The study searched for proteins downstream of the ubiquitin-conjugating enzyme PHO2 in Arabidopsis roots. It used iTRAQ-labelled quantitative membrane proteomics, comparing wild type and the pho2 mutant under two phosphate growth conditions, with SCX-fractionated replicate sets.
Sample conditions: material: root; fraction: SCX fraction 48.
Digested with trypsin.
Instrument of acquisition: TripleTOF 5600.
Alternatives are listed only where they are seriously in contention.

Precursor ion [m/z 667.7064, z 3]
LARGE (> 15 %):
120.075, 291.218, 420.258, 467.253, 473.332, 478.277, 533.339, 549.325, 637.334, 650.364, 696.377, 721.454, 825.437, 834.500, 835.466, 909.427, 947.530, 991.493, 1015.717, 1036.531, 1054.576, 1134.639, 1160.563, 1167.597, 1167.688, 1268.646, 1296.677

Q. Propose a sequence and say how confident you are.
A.
#1 [iTRAQ4plex]-LYGAFETQIETALEK[iTRAQ4plex] (fairly confident)

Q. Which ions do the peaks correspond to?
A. 549.325 = b4, 291.218 = y1, 533.339 = y3, 696.377 = b5, 478.277 = b3, 420.258 = y2, 825.437 = b6, 1036.531 = b8-H2O, 1167.597 = b9, 1296.677 = b10

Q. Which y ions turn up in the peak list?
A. y1, y2 and y3.